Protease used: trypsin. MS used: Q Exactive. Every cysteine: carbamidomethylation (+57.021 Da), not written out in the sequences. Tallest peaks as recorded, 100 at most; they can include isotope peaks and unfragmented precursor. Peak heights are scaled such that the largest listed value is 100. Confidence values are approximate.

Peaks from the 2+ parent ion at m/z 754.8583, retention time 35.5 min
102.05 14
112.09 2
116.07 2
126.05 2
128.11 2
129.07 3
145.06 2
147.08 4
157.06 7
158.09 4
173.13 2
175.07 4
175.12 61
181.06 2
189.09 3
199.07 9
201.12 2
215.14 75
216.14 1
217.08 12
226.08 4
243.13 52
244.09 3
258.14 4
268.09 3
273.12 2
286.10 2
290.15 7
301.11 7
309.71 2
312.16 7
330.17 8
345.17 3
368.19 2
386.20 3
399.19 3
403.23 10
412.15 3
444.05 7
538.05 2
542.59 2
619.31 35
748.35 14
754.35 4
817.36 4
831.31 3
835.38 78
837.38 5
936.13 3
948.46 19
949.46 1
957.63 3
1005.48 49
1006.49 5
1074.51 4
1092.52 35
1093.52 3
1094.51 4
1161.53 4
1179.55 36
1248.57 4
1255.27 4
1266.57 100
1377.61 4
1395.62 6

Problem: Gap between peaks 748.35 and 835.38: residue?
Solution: Subtraction gives 87.03, which matches the residue mass of serine (S) (87.03).

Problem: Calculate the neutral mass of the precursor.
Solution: 1507.702 Da = 2 × (m/z − 1.00728).

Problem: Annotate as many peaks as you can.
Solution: 1266.57 y(12), 835.38 y(7), 215.14 a(2), 175.12 y(1), 243.13 b(2), 1005.48 y(9), 1179.55 y(11), 619.31 y(5), 1092.52 y(10), 948.46 y(8), 748.35 y(6), 102.05 imm(E), 217.08 internal-ES, 403.23 y(3), 199.07 internal-ES-H2O, 330.17 b(3), 157.06 internal-SS-H2O, 312.16 b(3)-H2O, 290.15 y(2), 1395.62 y(13), 1006.49 y(9) M+1, 175.07 internal-SS, 1248.57 y(12)-H2O, 1074.51 y(10)-H2O, 817.36 y(7)-H2O, 158.09 y(1)-NH3, 147.08 internal-SS-CO, 1377.61 y(13)-H2O, 258.14 internal-SGL, 189.09 internal-ES-CO, 345.17 internal-SSGL, 399.19 b(4)-H2O, 1093.52 y(10) M+1, 386.20 y(3)-NH3, 201.12 internal-LS, 273.12 y(2)-NH3, 173.13 internal-LS-CO, 145.06 internal-SG, 112.09 imm(R-NH3), 949.46 y(8) M+1, 216.14 a(2) M+1

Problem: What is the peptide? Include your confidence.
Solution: {"IESSSGLSESEIDR": "99%"}

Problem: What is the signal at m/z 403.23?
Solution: m/z 403.23 represents y(3), namely the last 3 residues (IDR), charge 1+.

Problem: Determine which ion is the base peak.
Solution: m/z 1266.57 is labelled y(12), which refers to the last 12 residues (SSSGLSESEIDR), charge 1+.